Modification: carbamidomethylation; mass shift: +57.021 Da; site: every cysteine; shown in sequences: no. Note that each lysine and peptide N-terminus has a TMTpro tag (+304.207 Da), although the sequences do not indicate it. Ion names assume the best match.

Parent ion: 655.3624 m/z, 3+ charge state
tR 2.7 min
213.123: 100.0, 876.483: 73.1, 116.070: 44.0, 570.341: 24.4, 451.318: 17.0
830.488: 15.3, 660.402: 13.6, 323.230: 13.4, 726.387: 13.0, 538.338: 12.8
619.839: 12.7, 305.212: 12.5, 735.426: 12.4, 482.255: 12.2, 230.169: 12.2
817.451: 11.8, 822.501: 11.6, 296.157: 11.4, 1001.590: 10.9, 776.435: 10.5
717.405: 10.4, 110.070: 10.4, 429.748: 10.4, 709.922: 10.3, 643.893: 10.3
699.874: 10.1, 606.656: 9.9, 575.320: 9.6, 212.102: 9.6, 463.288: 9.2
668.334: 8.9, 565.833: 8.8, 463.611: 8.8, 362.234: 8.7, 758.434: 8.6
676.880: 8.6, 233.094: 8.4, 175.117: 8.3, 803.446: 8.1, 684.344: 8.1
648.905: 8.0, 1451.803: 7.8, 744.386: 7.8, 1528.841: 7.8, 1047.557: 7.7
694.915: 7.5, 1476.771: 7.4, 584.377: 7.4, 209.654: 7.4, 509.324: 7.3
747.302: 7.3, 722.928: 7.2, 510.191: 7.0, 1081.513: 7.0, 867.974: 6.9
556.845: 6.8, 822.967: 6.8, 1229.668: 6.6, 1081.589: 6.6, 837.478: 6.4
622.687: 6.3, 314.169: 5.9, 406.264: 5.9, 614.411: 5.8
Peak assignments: 116.07: y1; 213.12: y2; 296.16: y3-H2O; 305.21: intact tag; 314.17: y3; 362.23: b1; 463.29: b2; 570.34: b5(2+); 717.41: b8-H2O(2+); 817.45: b10-NH3(2+); 867.97: b11-NH3(2+); 876.48: b11(2+); 1451.80: b8
Peptide call: GTPM(+15.99)KPNTQATPP
Probability: 99%
Mods: oxidation on M4
Calculated monoisotopic mass: 1963.0694 Da
Error: -2.0 ppm
Matched intensity: 41%
From protein: Intercellular adhesion molecule 1 (ICAM1, P05362)
Precursor neutral mass: 1963.065 Da

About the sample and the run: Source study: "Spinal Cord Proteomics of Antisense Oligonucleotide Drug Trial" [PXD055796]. The sample under study is from Homo sapiens. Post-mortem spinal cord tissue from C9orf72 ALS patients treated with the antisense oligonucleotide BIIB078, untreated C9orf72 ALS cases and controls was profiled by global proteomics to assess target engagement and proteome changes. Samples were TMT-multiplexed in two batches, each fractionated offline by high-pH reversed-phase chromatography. Sample conditions: run type: fraction series; material: spinal cord tissue; extract: high-pH reversed-phase peptide fraction; fraction: 05. Proteolysis: trypsin. Fragmentation by HCD; spectra measured on Orbitrap Astral.